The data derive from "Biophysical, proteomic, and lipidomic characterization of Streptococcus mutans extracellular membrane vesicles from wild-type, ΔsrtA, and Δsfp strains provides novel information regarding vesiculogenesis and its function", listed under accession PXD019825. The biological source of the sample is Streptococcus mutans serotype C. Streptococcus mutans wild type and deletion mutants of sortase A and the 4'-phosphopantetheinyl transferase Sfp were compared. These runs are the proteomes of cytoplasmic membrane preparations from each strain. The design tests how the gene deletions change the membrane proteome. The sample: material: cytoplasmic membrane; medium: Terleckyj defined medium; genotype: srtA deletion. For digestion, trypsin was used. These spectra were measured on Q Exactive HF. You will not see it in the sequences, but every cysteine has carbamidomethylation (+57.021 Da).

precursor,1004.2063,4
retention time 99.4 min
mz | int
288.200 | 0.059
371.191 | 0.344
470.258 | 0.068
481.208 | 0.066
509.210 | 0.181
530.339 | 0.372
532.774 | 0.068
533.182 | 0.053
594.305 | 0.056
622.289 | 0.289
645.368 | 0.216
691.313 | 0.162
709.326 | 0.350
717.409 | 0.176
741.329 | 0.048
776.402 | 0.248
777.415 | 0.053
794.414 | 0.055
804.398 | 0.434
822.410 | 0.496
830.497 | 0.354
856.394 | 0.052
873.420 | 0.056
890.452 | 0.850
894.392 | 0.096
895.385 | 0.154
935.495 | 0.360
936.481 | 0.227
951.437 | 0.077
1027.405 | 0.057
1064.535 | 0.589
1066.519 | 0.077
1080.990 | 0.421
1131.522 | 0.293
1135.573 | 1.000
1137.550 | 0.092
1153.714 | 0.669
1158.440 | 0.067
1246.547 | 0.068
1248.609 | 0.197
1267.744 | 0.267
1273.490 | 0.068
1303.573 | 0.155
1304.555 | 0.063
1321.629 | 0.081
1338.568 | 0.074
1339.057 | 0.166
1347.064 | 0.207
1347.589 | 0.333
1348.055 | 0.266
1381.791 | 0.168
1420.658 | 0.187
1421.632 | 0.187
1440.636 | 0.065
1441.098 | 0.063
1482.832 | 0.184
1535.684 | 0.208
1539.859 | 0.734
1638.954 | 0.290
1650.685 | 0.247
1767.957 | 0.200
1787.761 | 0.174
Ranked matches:
  AANDHLSILEAWSDNDTPYLHDDGDNMINMDNKLR [high]
Modified residues: none
Molecular formula: C169H257N49O61S2
Theoretical neutral mass: 4012.7956 Da
Mass error: +0.1 ppm
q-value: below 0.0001
Organism: Streptococcus mutans
Precursor neutral mass: 4012.796 Da
Order taken from the database: A1-H5, D14-D16, P18-L20, H21-D22, G24-D25, M27-I28, N32-K33, L34-R35
Explained peaks: y2+ 288.200 | y4+ 530.339 | y5+ 645.368 | y6+ 776.402 | y7+ 890.452 | y10+ 1248.609 | y12+ 1420.658 | y13+ 1535.684 | y15+ 1787.761 | y15++ 894.392 | y18++ 1080.990 | y19++ 1131.522 | y22++ 1303.573 | y23++ 1347.064 | b5+ 509.210 | b6+ 622.289 | b7+ 709.326 | b8+ 822.410 | b9+ 935.495 | b10+ 1064.535 | b10++ 532.774 | b11+ 1135.573 | b12+ 1321.629 | b26++ 1440.636 | y7-NH3+ 873.420 | y23-NH3++ 1338.568 | b7-H2O+ 691.313 | b8-H2O+ 804.398 | a8+ 794.414